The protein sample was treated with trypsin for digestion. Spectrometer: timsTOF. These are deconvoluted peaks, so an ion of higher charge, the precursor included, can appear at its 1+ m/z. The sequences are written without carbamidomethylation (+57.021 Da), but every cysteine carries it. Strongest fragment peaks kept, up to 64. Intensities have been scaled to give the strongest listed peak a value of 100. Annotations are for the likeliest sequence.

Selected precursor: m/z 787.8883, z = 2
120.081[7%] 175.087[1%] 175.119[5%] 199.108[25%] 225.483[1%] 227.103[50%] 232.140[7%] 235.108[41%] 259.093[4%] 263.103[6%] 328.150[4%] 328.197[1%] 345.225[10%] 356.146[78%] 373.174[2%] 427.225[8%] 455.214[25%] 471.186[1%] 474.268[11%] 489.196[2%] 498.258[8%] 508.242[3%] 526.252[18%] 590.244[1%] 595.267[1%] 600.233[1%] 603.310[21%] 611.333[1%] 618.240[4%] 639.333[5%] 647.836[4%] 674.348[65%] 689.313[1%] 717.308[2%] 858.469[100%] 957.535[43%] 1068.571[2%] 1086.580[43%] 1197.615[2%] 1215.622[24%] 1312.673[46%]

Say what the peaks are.
* 120.081 = F immonium
* 175.119 = y1
* 199.108 = internal PE-CO
* 227.103 = internal PE
* 232.140 = y2
* 235.108 = a2
* 259.093 = internal EE
* 263.103 = b2
* 328.197 = y3-NH3
* 345.225 = y3
* 356.146 = internal PEE
* 455.214 = internal PEEV
* 471.186 = b4-H2O
* 474.268 = y4
* 489.196 = b4
* 526.252 = internal PEEVA
* 590.244 = a5
* 600.233 = b5-H2O
* 603.310 = y5
* 618.240 = b5
* 639.333 = internal PEEVAI
* 647.836 = y12-H2O++
* 674.348 = y6
* 689.313 = a6
* 717.308 = b6
* 858.469 = y8
* 957.535 = y9
* 1068.571 = y10-H2O
* 1086.580 = y10
* 1197.615 = y11-H2O
* 1215.622 = y11
* 1312.673 = y12

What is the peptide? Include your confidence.
1) DFPEEVAIAEELGR: 99%